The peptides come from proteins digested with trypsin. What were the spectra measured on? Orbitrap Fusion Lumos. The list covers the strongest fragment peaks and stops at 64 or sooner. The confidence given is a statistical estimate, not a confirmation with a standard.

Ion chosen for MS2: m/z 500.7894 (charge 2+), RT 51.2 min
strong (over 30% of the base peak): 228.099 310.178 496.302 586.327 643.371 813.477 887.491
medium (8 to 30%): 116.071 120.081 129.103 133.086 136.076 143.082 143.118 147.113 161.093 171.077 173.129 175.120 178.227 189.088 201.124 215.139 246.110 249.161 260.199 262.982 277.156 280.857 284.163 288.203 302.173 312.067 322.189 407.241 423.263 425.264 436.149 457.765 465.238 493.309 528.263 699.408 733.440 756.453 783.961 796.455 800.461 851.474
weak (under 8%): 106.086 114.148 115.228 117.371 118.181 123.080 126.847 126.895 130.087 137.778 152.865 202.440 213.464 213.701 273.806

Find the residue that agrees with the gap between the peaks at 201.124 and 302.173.
Gap of 101.049 observed, consistent with residue mass 101.048 for threonine (T).

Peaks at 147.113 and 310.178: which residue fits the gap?
With a residue mass of 163.063, tyrosine (Y) matches the gap of 163.065.

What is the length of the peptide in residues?
8 residues.

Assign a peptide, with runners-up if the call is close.
1) ISTIYIYK | 0.99

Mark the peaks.
129.103 -> y1-H2O; 130.087 -> y1-NH3; 136.076 -> imm. Y; 147.113 -> y1; 173.129 -> a2; 201.124 -> b2; 284.163 -> b3-H2O; 302.173 -> b3; 310.178 -> y2; 423.263 -> y3; 465.238 -> internal STIY; 586.327 -> y4; 699.408 -> y5; 800.461 -> y6; 887.491 -> y7

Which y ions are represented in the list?
y1, y2, y3, y4, y5, y6 and y7.

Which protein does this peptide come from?
WD repeat-containing protein 65, putative (PBANKA_1035700, A0A509AL87), residues 584 to 591.

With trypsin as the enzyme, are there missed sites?
There are none.

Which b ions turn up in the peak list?
b2 and b3.